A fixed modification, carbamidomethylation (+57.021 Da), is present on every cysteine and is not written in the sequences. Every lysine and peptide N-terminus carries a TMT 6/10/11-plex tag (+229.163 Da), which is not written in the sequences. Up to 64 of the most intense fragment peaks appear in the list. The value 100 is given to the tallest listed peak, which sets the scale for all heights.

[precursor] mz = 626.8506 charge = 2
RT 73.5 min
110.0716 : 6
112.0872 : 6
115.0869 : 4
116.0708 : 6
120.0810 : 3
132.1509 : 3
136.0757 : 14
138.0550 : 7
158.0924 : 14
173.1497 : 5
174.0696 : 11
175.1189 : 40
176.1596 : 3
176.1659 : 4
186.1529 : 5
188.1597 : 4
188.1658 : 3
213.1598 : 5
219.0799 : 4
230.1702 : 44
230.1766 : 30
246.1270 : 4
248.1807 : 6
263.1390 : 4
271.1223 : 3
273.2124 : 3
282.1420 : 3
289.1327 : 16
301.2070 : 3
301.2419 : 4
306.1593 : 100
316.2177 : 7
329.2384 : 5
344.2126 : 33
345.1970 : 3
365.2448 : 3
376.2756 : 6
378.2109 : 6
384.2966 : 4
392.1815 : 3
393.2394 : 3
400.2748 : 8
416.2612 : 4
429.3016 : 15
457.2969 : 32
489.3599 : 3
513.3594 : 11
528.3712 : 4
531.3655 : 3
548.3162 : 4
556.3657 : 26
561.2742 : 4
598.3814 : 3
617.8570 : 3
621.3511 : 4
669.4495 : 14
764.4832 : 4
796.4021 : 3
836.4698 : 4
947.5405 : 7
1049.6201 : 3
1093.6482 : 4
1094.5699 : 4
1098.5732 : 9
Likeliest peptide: NIVLYDMR - 0.99
Monoisotopic mass: 1251.6848 Da
Mass error: +1.4 ppm
Explained intensity: 62%
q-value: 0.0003
From protein: DDB1- and CUL4-associated factor 13 (DCAF13, Q9NV06)
Organism: Homo sapiens
Fragment ions:
112.0872,immonium R-NH3
136.0757,immonium Y
158.0924,y1-NH3+
175.1189,y1+
213.1598,int(IV)
230.1702,whole tag
289.1327,y2-NH3+
306.1593,y2+
316.2177,a1+
344.2126,b1+
392.1815,int(LYD)
429.3016,a2+
457.2969,b2+
528.3712,a3+
556.3657,b3+
669.4495,b4+
796.4021,y6+
947.5405,b6+

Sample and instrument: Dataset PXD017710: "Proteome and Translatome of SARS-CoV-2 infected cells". The material is from Homo sapiens. Proteins were digested with trypsin. Tandem mass spectra were obtained on Q Exactive HF by means of HCD fragmentation.